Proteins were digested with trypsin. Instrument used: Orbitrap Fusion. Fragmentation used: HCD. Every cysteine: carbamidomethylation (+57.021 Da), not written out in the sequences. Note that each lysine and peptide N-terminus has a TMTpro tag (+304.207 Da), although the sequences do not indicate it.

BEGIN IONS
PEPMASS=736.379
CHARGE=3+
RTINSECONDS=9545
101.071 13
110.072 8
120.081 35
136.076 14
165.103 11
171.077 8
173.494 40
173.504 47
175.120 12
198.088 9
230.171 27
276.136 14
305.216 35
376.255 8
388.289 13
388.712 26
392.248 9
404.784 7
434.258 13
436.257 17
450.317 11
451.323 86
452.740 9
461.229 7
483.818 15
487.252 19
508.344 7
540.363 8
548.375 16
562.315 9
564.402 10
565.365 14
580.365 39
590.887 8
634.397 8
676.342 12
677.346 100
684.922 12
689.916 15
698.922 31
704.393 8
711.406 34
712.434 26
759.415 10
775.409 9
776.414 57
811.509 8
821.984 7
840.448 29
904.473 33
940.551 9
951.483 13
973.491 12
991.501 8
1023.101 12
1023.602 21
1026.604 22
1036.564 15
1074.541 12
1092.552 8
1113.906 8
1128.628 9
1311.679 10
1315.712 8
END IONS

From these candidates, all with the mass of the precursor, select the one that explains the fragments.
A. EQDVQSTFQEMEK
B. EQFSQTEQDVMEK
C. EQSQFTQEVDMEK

The answer is A, EQDVQSTFQEMEK.

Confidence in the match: 99%
Annotated peaks: 451.323 [y1] | 580.365 [y2] | 711.406 [y3] | 840.448 [y4] | 434.258 [b1] | 562.315 [b2] | 677.346 [b3] | 776.414 [b4] | 904.473 [b5] | 991.501 [b6] | 1092.552 [b7] | 951.483 [y5-NH3] | 973.491 [b6-H2O] | 1074.541 [b7-H2O] | 276.136 [int FQ] | 101.071 [imm Q] | 120.081 [imm F] | 305.216 [tag ion]
Another precursor seems to contribute: KAASITSEVFNK [z=3] - 565.365 [y2] | 712.434 [y3] | 811.509 [y4] | 940.551 [y5] | 1128.628 [y7]